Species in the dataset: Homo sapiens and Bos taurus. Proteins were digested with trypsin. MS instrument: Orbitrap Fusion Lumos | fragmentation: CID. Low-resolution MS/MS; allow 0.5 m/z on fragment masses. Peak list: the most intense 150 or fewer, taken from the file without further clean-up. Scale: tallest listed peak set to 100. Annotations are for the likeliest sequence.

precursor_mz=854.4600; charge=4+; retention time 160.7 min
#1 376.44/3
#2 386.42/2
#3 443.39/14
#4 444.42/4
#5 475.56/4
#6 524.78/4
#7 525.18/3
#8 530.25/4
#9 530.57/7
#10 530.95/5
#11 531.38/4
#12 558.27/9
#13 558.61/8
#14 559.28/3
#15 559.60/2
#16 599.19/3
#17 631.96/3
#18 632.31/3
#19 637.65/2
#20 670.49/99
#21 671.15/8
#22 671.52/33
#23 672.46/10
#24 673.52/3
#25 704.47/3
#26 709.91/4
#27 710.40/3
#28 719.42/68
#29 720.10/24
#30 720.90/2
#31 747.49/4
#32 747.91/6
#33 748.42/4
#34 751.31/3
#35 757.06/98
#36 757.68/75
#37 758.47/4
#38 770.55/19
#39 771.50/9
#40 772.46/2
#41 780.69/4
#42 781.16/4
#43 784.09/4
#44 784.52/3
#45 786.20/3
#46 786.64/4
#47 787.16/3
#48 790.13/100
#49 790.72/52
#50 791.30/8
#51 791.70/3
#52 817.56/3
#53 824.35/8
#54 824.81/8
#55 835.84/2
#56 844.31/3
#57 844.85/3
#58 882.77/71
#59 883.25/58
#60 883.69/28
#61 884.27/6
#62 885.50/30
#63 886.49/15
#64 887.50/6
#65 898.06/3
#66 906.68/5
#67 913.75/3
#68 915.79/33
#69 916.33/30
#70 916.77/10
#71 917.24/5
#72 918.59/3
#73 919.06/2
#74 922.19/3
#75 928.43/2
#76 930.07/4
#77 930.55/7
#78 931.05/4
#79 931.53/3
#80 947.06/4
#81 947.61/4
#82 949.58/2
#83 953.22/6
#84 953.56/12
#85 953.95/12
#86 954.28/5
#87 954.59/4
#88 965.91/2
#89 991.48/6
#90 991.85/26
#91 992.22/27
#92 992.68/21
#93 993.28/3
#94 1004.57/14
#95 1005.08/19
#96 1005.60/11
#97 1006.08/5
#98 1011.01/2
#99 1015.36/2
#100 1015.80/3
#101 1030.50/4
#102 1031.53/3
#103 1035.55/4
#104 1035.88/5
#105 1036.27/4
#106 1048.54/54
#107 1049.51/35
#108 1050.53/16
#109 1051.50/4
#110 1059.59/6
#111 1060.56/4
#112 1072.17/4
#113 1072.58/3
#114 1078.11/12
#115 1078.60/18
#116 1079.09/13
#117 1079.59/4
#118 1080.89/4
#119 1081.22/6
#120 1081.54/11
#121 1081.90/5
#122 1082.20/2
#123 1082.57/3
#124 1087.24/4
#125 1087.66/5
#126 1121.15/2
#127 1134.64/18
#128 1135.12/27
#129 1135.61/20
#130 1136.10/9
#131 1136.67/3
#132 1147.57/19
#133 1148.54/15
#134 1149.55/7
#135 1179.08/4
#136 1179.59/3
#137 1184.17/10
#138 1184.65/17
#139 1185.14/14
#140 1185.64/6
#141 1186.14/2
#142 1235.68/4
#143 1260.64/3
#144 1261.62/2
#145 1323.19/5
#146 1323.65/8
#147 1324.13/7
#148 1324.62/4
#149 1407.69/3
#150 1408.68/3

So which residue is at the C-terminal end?
That is arginine (R).

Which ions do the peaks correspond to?
386.42 = b1, 443.39 = y3 or y7²⁺, 558.27 = y4, 670.49 = b13³⁺, 719.42 = b14³⁺, 757.06 = b15³⁺, 770.55 = y6, 771.50 = y6 isotope, 790.13 = b16³⁺, 882.77 = b18³⁺, 885.50 = y7, 886.49 = y7 isotope, 915.79 = b19³⁺, 916.33 = y21³⁺, 953.56 = b20³⁺, 991.85 = b21³⁺ or y16-NH3²⁺, 1004.57 = b13²⁺, 1048.54 = y8, 1049.51 = y8 isotope, 1059.59 = b7, 1060.56 = b7 isotope, 1078.11 = b14²⁺, 1135.12 = b15²⁺, 1147.57 = y9, 1148.54 = y9 isotope, 1184.65 = b16²⁺, 1260.64 = y10, 1261.62 = y10 isotope, 1323.65 = b18²⁺, 1407.69 = y11, 1408.68 = y11 isotope

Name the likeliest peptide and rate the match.
(tmt)-RPWFAGDK(tmt)LTYVDFLVYDVLDMHR
ID confidence: probable, 90%